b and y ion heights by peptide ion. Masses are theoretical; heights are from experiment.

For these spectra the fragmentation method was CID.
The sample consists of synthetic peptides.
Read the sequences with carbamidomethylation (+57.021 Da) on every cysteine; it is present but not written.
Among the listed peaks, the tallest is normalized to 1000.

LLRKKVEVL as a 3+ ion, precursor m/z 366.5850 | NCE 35
132.102 Th, 69 [y1];
192.142 Th, 1 [b3++];
227.175 Th, 4 [b2];
231.170 Th, 7 [y2];
256.189 Th, 1 [b4++];
320.237 Th, 3 [b5++];
358.239 Th, 2 [y6++];
369.771 Th, 3 [b6++];
383.277 Th, 2 [b3];
434.292 Th, 41 [b7++];
436.290 Th, 7 [y7++];
459.281 Th, 1 [y4];
483.827 Th, 1000 [b8++];
492.832 Th, 62 [y8++];
511.371 Th, 3 [b4];
587.376 Th, 1 [y5];
639.466 Th, 2 [b5];
715.471 Th, 1 [y6];
738.535 Th, 2 [b6];
867.577 Th, 1 [b7]

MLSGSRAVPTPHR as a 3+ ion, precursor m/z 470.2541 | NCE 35
175.119 Th, 11 [y1];
205.119 Th, 12 [y3++];
245.132 Th, 143 [b2];
255.643 Th, 7 [y4++];
304.169 Th, 151 [y5++];
312.178 Th, 7 [y2];
332.164 Th, 20 [b3];
352.181 Th, 28 [b7++];
353.703 Th, 6 [y6++];
389.185 Th, 32 [b4];
389.222 Th, 32 [y7++];
401.716 Th, 312 [b8++];
409.231 Th, 63 [y3];
467.272 Th, 1 [y8++];
476.217 Th, 1 [b5];
500.766 Th, 19 [b10++];
510.278 Th, 18 [y4];
539.299 Th, 51 [y10++];
549.292 Th, 6 [b11++];
582.815 Th, 1000 [y11++];
607.331 Th, 330 [y5];
617.822 Th, 11 [b12++];
632.318 Th, 22 [b6];
639.357 Th, 169 [y12++];
703.356 Th, 30 [b7];
706.399 Th, 2 [y6];
802.424 Th, 107 [b8];
899.477 Th, 1 [b9];
933.538 Th, 1 [y8];
1000.524 Th, 2 [b10]

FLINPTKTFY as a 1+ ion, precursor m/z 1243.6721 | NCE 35
374.244 Th, 10 [b3];
430.197 Th, 8 [y3];
488.287 Th, 68 [b4];
558.292 Th, 142 [y4];
585.340 Th, 30 [b5];
659.340 Th, 38 [y5];
686.387 Th, 84 [b6];
756.393 Th, 737 [y6];
814.482 Th, 291 [b7];
870.436 Th, 325 [y7];
915.530 Th, 726 [b8];
983.520 Th, 112 [y8];
1062.598 Th, 1000 [b9];
1096.604 Th, 15 [y9]

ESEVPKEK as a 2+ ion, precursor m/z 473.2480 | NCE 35
147.113 Th, 78 [y1];
217.082 Th, 41 [b2];
251.155 Th, 28 [y4++];
276.155 Th, 15 [y2];
300.689 Th, 32 [y5++];
346.124 Th, 83 [b3];
365.211 Th, 28 [y6++];
400.195 Th, 53 [b7++];
404.250 Th, 22 [y3];
408.727 Th, 352 [y7++];
445.193 Th, 125 [b4];
501.303 Th, 1000 [y4];
542.246 Th, 3 [b5];
600.372 Th, 143 [y5];
670.341 Th, 14 [b6];
729.414 Th, 130 [y6];
799.383 Th, 90 [b7];
816.446 Th, 45 [y7]

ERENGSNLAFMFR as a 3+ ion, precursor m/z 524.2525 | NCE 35
175.119 Th, 61 [y1];
208.100 Th, 5 [b3++];
227.118 Th, 18 [y3++];
265.122 Th, 4 [b4++];
286.151 Th, 33 [b2];
300.652 Th, 116 [y4++];
322.187 Th, 128 [y2];
336.170 Th, 73 [y5++];
337.149 Th, 18 [b6++];
392.712 Th, 49 [y6++];
394.170 Th, 65 [b7++];
415.194 Th, 14 [b3];
449.734 Th, 39 [y7++];
450.712 Th, 672 [b8++];
453.228 Th, 280 [y3];
486.231 Th, 624 [b9++];
493.250 Th, 122 [y8++];
529.237 Th, 12 [b4];
559.765 Th, 189 [b10++];
578.782 Th, 91 [y10++];
586.258 Th, 29 [b5];
600.296 Th, 1000 [y4];
625.285 Th, 118 [b11++];
643.303 Th, 28 [y11++];
671.333 Th, 625 [y5];
673.290 Th, 114 [b6];
698.819 Th, 61 [b12++];
721.354 Th, 33 [y12++];
784.417 Th, 53 [y6];
787.333 Th, 95 [b7];
898.460 Th, 41 [y7];
900.417 Th, 64 [b8];
971.454 Th, 32 [b9];
985.492 Th, 1 [y8];
1042.514 Th, 1 [y9];
1156.557 Th, 2 [y10]

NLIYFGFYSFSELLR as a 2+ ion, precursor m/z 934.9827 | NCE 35
288.203 Th, 98 [y2];
341.218 Th, 287 [b3];
401.287 Th, 106 [y3];
426.235 Th, 78 [y7++];
504.282 Th, 174 [b4];
530.330 Th, 186 [y4];
581.301 Th, 49 [y9++];
617.362 Th, 266 [y5];
651.350 Th, 240 [b5];
683.346 Th, 120 [y11++];
708.372 Th, 134 [b6];
764.430 Th, 327 [y6];
821.419 Th, 454 [y13++];
851.462 Th, 628 [y7];
855.440 Th, 203 [b7];
877.961 Th, 197 [y14++];
1014.525 Th, 699 [y8];
1018.503 Th, 323 [b8];
1105.535 Th, 214 [b9];
1161.594 Th, 291 [y9];
1218.615 Th, 1000 [y10];
1339.636 Th, 142 [b11];
1365.684 Th, 481 [y11];
1468.678 Th, 19 [b12];
1528.747 Th, 729 [y12];
1581.762 Th, 115 [b13];
1694.846 Th, 39 [b14]

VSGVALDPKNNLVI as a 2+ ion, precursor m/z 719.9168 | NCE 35
231.170 Th, 26 [y2];
244.129 Th, 11 [b3];
343.198 Th, 23 [b4];
344.254 Th, 5 [y3];
399.248 Th, 3 [y7++];
414.235 Th, 28 [b5];
458.297 Th, 2 [y4];
491.272 Th, 6 [b10++];
513.303 Th, 4 [y9++];
527.319 Th, 213 [b6];
548.293 Th, 46 [b11++];
548.822 Th, 46 [y10++];
572.340 Th, 2 [y5];
598.356 Th, 27 [y11++];
604.835 Th, 365 [b12++];
626.867 Th, 19 [y12++];
642.346 Th, 160 [b7];
654.370 Th, 1000 [b13++];
670.383 Th, 4 [y13++];
700.435 Th, 3 [y6];
739.398 Th, 3 [b8];
797.488 Th, 203 [y7];
867.493 Th, 10 [b9];
912.515 Th, 112 [y8];
981.536 Th, 6 [b10];
1025.599 Th, 51 [y9];
1095.579 Th, 16 [b11];
1096.636 Th, 72 [y10];
1195.704 Th, 5 [y11];
1208.663 Th, 153 [b12];
1252.726 Th, 1 [y12];
1307.732 Th, 5 [b13]

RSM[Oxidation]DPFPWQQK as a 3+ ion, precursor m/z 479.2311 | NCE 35
147.113 Th, 11 [y1];
196.092 Th, 1 [b3++];
202.119 Th, 1 [y3++];
244.140 Th, 4 [b2];
253.605 Th, 6 [b4++];
275.171 Th, 7 [y2];
295.158 Th, 5 [y4++];
302.131 Th, 120 [b5++];
343.685 Th, 1000 [y5++];
375.666 Th, 245 [b6++];
391.176 Th, 13 [b3];
403.230 Th, 7 [y3];
417.219 Th, 10 [y6++];
424.192 Th, 24 [b7++];
465.745 Th, 23 [y7++];
506.203 Th, 49 [b4];
523.259 Th, 3 [y8++];
581.261 Th, 24 [b9++];
589.309 Th, 27 [y4];
596.776 Th, 5 [y9++];
603.255 Th, 279 [b5];
640.292 Th, 1 [y10++];
645.290 Th, 73 [b10++];
686.362 Th, 670 [y5];
750.324 Th, 300 [b6];
833.430 Th, 2 [y6];
930.483 Th, 1 [y7]

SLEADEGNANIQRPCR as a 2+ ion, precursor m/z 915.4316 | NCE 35
330.166 Th, 11 [b3];
432.202 Th, 191 [y3];
507.767 Th, 7 [y8++];
516.230 Th, 6 [b5];
564.788 Th, 31 [y9++];
588.303 Th, 11 [y4];
593.299 Th, 338 [y10++];
657.820 Th, 1000 [y11++];
699.834 Th, 142 [b13++];
702.294 Th, 12 [b7];
715.334 Th, 94 [y12++];
716.362 Th, 32 [y5];
748.360 Th, 6 [b14++];
750.852 Th, 268 [y13++];
815.374 Th, 22 [y14++];
828.376 Th, 12 [b15++];
829.446 Th, 21 [y6];
871.916 Th, 61 [y15++];
887.374 Th, 45 [b9];
943.489 Th, 25 [y7];
1001.417 Th, 11 [b10];
1014.526 Th, 6 [y8];
1114.501 Th, 40 [b11];
1128.569 Th, 14 [y9];
1185.591 Th, 15 [y10];
1314.633 Th, 7 [y11];
1398.661 Th, 96 [b13]

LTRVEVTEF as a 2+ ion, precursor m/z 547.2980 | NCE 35
166.086 Th, 177 [y1];
215.139 Th, 15 [b2];
295.129 Th, 92 [y2];
300.179 Th, 6 [b5++];
371.240 Th, 39 [b3];
396.177 Th, 224 [y3];
400.237 Th, 68 [b7++];
440.232 Th, 9 [y7++];
464.759 Th, 1000 [b8++];
470.309 Th, 44 [b4];
495.245 Th, 76 [y4];
599.351 Th, 124 [b5];
624.288 Th, 15 [y5];
698.420 Th, 456 [b6];
723.356 Th, 35 [y6];
799.467 Th, 394 [b7];
879.457 Th, 17 [y7];
928.510 Th, 569 [b8];
980.505 Th, 8 [y8]

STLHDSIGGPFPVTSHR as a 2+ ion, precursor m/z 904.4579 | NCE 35
302.171 Th, 2 [b3];
312.178 Th, 19 [y2];
399.210 Th, 55 [y3];
439.230 Th, 126 [b4];
483.238 Th, 14 [b10++];
499.264 Th, 27 [y9++];
500.258 Th, 166 [y4];
554.257 Th, 283 [b5];
584.317 Th, 34 [y11++];
599.326 Th, 39 [y5];
605.299 Th, 37 [b12++];
641.289 Th, 176 [b6];
685.347 Th, 140 [y13++];
696.379 Th, 428 [y6];
705.357 Th, 34 [b14++];
754.373 Th, 602 [b7];
810.418 Th, 168 [y15++];
811.394 Th, 279 [b8];
817.402 Th, 89 [b16++];
843.447 Th, 70 [y7];
868.416 Th, 292 [b9];
940.500 Th, 284 [y8];
965.469 Th, 24 [b10];
997.521 Th, 328 [y9];
1054.543 Th, 1000 [y10];
1112.537 Th, 284 [b11];
1167.627 Th, 180 [y11];
1209.590 Th, 18 [b12];
1254.659 Th, 490 [y12];
1308.658 Th, 105 [b13];
1369.686 Th, 326 [y13];
1409.706 Th, 32 [b14];
1496.738 Th, 18 [b15];
1506.745 Th, 29 [y14];
1633.797 Th, 75 [b16]

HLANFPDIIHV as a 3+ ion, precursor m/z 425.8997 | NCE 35
128.076 Th, 1 [y2++];
218.619 Th, 3 [b4++];
241.160 Th, 12 [y4++];
251.150 Th, 17 [b2];
255.145 Th, 24 [y2];
292.153 Th, 88 [b5++];
298.674 Th, 2 [y5++];
322.187 Th, 5 [b3];
340.679 Th, 96 [b6++];
347.200 Th, 1000 [y6++];
368.229 Th, 148 [y3];
398.193 Th, 82 [b7++];
420.734 Th, 44 [y7++];
436.230 Th, 393 [b4];
454.735 Th, 43 [b8++];
481.313 Th, 78 [y4];
511.277 Th, 11 [b9++];
513.274 Th, 4 [y9++];
579.806 Th, 22 [b10++];
583.299 Th, 633 [b5];
596.340 Th, 216 [y5];
680.352 Th, 1 [b6];
693.393 Th, 388 [y6];
795.378 Th, 25 [b7];
908.462 Th, 1 [b8]